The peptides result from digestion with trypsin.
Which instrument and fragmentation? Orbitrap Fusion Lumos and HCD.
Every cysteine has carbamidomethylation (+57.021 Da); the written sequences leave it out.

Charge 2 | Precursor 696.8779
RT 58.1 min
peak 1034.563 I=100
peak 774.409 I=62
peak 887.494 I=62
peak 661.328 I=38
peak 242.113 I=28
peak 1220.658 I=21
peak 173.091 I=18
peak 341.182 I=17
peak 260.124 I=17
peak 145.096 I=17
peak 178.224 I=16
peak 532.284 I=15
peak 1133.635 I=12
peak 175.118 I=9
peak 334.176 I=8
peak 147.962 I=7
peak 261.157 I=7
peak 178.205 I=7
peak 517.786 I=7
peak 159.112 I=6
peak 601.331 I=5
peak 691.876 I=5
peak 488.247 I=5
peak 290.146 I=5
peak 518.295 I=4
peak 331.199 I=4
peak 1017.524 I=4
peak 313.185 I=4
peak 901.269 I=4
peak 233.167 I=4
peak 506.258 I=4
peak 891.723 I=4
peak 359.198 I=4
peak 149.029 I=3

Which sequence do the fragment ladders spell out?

Charge 2+ and m/z 696.8779 put the neutral mass of the precursor at 1391.741 Da.

y series, reading in from the C-terminus, initial value water plus a proton (19.018):
y1 175.118: +156.100 = R
y2 290.146: +115.028 = D
y? 532.284: +242.138 = maybe E + L/I, or K + N; order not shown
y? 661.328: +129.044 = E
y? 774.409: +113.081 = L/I
y? 887.494: +113.085 = L/I
y? 1034.563: +147.069 = F
y? 1133.635: +99.072 = V
y? 1220.658: +87.023 = S
Delta mass, final y ion to intact peptide (MH+): 172.09 = maybe A + T; order not shown

b ions: N-terminus first, starting mass one proton (1.007):
b2 173.091: +172.084 = maybe A + T; order not shown
b3 260.124: +87.033 = S
b4 359.198: +99.074 = V
b5 506.258: +147.060 = F

Putting the steps together: (172.084 Da)SVFLLE(242.138 Da)DR. This is not a full sequence. L = Leu or Ile.

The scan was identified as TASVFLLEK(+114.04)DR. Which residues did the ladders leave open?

- TA: calculated 172.085, observed 172.084
- K(+114.04): calculated 242.138, observed 242.138
Total: 1391.741 Da calculated, 1391.741 Da from the precursor.

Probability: 99%
Assigned peaks:
145.10 a2
173.09 b2
175.12 y1
242.11 b3-H2O
260.12 b3
290.15 y2
331.20 a4
334.18 internal SVF
341.18 b4-H2O
359.20 b4
488.25 b5-H2O
506.26 b5
517.79 y7++
532.28 y3
601.33 b6-H2O
661.33 y4
774.41 y5
887.49 y6
1017.52 y7-NH3
1034.56 y7
1133.64 y8
1220.66 y9